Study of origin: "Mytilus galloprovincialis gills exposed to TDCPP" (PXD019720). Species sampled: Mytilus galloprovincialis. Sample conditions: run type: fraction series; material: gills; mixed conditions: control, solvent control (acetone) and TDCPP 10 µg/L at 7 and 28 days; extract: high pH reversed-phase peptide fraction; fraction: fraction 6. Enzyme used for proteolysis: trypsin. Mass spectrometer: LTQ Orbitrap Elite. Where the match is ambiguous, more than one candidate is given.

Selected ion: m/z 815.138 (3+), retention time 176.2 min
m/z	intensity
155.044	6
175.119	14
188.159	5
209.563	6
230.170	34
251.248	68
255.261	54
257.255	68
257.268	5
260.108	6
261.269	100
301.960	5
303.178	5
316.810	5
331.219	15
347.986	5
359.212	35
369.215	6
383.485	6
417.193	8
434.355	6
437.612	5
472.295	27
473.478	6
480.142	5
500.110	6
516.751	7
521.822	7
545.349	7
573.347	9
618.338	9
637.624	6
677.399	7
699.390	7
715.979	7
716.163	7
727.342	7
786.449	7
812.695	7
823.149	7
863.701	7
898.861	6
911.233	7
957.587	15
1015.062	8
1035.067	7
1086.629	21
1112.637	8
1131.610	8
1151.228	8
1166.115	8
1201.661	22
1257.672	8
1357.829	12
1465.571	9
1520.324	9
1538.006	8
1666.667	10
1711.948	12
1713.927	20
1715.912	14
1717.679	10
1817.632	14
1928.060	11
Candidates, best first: {"[TMT6plex]-EITPSQK[TMT6plex]DEILIAIMQR": "near certain"}
Backbone bonds with an ion: 9 of 16
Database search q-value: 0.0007
Taxon: Mytilus galloprovincialis
Observed mass: 2442.392 Da
Stretches of unproven order: P4-K7, A13-M15
Peak assignments:
175.119  y1
230.170  tag ion
303.178  y2
331.219  a1
359.212  b1
417.193  y3-NH3
472.295  b2
545.349  a3
573.347  b3
618.338  y5
957.587  y8
1086.629  y9
1201.661  y10